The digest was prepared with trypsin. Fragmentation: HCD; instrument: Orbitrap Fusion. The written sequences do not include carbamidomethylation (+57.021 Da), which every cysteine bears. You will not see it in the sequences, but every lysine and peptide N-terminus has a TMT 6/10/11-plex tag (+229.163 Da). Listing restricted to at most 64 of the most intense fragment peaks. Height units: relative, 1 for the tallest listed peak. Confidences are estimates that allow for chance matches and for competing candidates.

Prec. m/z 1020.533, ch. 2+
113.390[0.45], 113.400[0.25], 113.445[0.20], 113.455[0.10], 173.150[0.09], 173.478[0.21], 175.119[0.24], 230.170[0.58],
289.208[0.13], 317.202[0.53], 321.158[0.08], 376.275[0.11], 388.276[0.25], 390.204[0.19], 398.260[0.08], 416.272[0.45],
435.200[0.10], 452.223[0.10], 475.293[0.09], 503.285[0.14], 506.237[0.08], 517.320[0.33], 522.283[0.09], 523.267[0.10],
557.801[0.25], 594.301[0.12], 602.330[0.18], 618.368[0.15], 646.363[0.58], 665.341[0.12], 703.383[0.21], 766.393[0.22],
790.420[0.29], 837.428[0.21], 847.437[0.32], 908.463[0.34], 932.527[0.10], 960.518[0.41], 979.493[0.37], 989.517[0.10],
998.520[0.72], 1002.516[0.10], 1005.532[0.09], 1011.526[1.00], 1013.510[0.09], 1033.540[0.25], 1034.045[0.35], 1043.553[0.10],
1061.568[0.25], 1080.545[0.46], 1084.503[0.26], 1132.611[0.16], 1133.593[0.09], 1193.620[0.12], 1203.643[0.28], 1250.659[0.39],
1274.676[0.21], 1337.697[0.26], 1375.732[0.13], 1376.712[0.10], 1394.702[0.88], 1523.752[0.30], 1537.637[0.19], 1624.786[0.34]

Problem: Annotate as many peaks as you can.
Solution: 175.119 is y1 +R, 452.223 is y4 +GGY, 523.267 is y5 +A, 594.301 is y6 +A, 665.341 is y7 +A, 766.393 is y8 +T, 837.428 is y9 +A, 908.463 is y10 +A, 979.493 is y11 +A, 1080.545 is y12 +T, 1193.620 is y13 +L, 1250.659 is y14 +G, 1337.697 is y15 +S, 1394.702 is y16 +G, 1523.752 is y17 +E, 1624.786 is y18 +T, 317.202 is b1 +S, 416.272 is b2 +V, 517.320 is b3 +T, 646.363 is b4 +E, 703.383 is b5 +G, 790.420 is b6 +S, 847.437 is b7 +G, 960.518 is b8 +L, 1061.568 is b9 +T, 1132.611 is b10 +A, 1203.643 is b11 +A, 1274.676 is b12 +A, 1375.732 is b13 +T, 321.158 is y2-17, 435.200 is y4-17, 506.237 is y5-17, 1376.712 is y16-18, 398.260 is b2-18, 1043.553 is b9-18, 289.208 is a1, 388.276 is a2, 618.368 is a4, 932.527 is a8, 1011.526 is p-18^2, 230.170 is intact tag

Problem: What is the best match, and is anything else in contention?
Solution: SVTEGSGLTAAATAAAGGYR
How sure: confident

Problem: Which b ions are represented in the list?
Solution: b1, b2, b3, b4, b5, b6, b7, b8, b9, b10, b11, b12 and b13.

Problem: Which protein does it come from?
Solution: Chitinase (CHLRE_10g458350v5, A0A2K3DBP7), residues 1483 to 1502.

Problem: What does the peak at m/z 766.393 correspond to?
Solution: m/z 766.393: y8, the last 8 residues (TAAAGGYR), charge 1+.